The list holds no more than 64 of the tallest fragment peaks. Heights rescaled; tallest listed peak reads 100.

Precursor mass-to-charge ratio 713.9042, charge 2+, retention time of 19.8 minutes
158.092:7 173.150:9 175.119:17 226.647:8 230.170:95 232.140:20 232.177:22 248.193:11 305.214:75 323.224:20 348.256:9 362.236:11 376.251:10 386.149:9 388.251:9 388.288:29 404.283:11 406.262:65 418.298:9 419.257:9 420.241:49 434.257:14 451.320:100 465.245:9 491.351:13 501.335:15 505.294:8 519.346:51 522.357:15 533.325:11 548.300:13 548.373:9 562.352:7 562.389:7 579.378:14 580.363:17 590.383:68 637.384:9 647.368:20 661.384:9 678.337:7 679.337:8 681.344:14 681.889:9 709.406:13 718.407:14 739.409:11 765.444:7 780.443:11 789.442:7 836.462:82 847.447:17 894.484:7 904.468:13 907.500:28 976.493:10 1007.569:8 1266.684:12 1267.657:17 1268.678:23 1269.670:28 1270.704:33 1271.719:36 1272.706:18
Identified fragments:
ion	m/z
y_1 +K[TMTpro]	451.320
y_2 +E	580.363
y_3 +E	709.406
y_4 +A	780.443
y_5 +N	894.484
y_6 +I	1007.569
b_1 +[TMTpro]-D	420.241
b_2 +I	533.325
b_3 +N	647.368
b_4 +A	718.407
b_5 +E	847.447
b_6 +E	976.493
y_2-18	562.352
tag ion	305.214
Interpretation: [TMTpro]-DINAEEK[TMTpro]
Confidence in the match: high, 99%
Formula: C49[13C]14H105N11[15N]4O21 | Monoisotopic mass: 1425.7961 Da | Bonds covered: 6 of 6 | Order not fixed by the main ion series: none

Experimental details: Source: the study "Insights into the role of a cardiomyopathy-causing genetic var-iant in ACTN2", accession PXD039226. The analysed material came from Mus musculus. The study asks how the cardiomyopathy-causing Actn2 p.Met228Thr missense variant affects the developing heart, using homozygous mouse embryos, which die before birth. Ventricles from wild-type and homozygous E15.5 embryos (6 per group) were compared by TMT-labelled quantitative proteomics, multiplexed in a single run. Cleaved with trypsin. The mass spectrometer used for acquisition was Q Exactive HF.